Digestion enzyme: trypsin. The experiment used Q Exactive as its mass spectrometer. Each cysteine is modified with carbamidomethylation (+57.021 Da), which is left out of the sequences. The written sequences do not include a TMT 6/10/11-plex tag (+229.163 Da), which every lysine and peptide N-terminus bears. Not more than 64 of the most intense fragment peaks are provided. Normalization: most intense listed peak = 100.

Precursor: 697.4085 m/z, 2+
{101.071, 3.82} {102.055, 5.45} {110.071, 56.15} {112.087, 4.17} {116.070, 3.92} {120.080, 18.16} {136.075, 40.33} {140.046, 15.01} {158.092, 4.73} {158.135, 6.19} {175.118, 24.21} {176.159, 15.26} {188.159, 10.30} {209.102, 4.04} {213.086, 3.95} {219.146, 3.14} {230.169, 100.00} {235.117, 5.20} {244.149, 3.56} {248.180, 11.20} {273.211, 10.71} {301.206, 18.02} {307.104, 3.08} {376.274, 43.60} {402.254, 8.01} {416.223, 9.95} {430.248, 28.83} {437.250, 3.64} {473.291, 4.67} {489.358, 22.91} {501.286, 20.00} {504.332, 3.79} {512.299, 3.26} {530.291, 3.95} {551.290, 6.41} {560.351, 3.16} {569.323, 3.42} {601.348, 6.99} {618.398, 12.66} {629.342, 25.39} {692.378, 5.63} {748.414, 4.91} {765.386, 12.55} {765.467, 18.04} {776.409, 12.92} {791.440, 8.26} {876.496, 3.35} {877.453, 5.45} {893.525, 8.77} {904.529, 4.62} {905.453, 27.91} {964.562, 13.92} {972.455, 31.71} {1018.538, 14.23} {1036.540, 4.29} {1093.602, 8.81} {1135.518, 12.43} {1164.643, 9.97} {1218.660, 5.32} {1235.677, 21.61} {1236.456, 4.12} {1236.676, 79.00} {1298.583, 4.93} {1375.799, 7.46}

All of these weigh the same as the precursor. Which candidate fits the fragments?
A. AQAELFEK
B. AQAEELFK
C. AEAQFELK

The answer is AEAQFELK, option C.

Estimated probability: 0.99
Fragment ions:
* 101.071 = immonium Q
* 102.055 = immonium E
* 120.080 = immonium F
* 230.169 = whole tag
* 273.211 = a1
* 301.206 = b1
* 376.274 = y1
* 402.254 = a2
* 430.248 = b2
* 473.291 = a3
* 489.358 = y2
* 501.286 = b3
* 601.348 = a4
* 618.398 = y3
* 629.342 = b4
* 748.414 = a5
* 765.467 = y4
* 776.409 = b5
* 876.496 = y5-NH3
* 877.453 = a6
* 893.525 = y5
* 905.453 = b6
* 964.562 = y6
* 1018.538 = b7
* 1093.602 = y7